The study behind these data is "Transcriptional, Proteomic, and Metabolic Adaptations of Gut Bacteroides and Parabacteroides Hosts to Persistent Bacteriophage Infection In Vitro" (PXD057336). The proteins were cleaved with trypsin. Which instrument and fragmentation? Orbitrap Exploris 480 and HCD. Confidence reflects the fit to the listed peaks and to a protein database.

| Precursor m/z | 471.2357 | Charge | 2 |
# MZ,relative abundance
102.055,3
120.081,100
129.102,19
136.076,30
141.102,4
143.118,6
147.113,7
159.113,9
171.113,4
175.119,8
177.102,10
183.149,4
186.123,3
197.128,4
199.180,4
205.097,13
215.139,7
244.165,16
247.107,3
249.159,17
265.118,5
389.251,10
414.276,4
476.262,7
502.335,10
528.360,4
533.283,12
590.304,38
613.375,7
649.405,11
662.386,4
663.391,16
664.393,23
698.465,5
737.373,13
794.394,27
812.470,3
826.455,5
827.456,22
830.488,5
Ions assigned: 120.081 -> imm(F) | 175.119 -> y1 | 177.102 -> a2 | 205.097 -> b2 | 476.262 -> y4 | 533.283 -> y5 | 590.304 -> y6 | 737.373 -> y7 | 794.394 -> y8
Call: FGFGGPFGR - 0.99
Mods: none
Chemical formula: C46H60N12O10
Calculated monoisotopic mass: 940.4555 Da
Precursor mass error: +1.4 ppm
Explained intensity: 45%
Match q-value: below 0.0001
Observed mass: 940.457 Da